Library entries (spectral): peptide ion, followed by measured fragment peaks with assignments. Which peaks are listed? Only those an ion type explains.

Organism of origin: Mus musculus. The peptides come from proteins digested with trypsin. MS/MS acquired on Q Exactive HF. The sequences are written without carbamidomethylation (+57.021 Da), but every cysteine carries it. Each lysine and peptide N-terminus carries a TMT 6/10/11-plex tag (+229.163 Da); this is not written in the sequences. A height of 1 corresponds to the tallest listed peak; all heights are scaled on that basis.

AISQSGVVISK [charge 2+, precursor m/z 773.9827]
201.124/0.018 = int(IS) | 216.098/0.033 = int(SQ) | 230.170/1.000 = cleaved tag | 244.129/0.043 = int(SGV) | 273.212/0.272 = a(1) | 301.207/0.702 = b(1) | 343.198/0.034 = int(SGVV) | 376.276/0.296 = y(1) | 386.296/0.172 = a(2) | 414.292/0.318 = b(2)
463.308/0.381 = y(2) | 473.329/0.048 = a(3) | 483.313/0.033 = b(3)-H2O | 501.324/0.192 = b(3) | 576.392/0.268 = y(3) | 601.387/0.081 = a(4) | 611.372/0.052 = b(4)-H2O | 629.382/0.167 = b(4) | 675.461/0.219 = y(4) | 688.419/0.045 = a(5)
698.404/0.020 = b(5)-H2O | 716.414/0.121 = b(5) | 755.428/0.032 = b(6)-H2O | 764.978/0.025 = p-H2O²⁺ | 831.550/0.094 = y(6) | 844.510/0.131 = a(7) | 872.504/0.345 = b(7) | 918.582/0.114 = y(7) | 971.573/0.243 = b(8) | 1029.612/0.029 = y(8)-NH3
1046.640/0.028 = y(8) | 1084.658/0.077 = b(9) | 1133.673/0.123 = y(9) | 1171.688/0.022 = b(10) | 1246.757/0.040 = y(10)
How sure: firm

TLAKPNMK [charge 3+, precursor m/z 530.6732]
230.170/1.000 = cleaved tag | 303.223/0.068 = a(1) | 331.218/0.200 = b(1) | 376.275/0.256 = y(1) | 416.306/0.042 = a(2) | 436.802/0.078 = b(4)²⁺ | 444.302/0.152 = b(2) | 487.343/0.027 = a(3) | 507.316/0.087 = y(2) | 515.339/0.165 = b(3)
538.339/0.033 = y(5)²⁺ | 542.350/0.034 = b(6)²⁺ | 573.857/0.037 = y(6)²⁺ | 621.359/0.070 = y(3) | 630.398/0.043 = y(7)²⁺ | 718.413/0.535 = y(4)
How sure: firm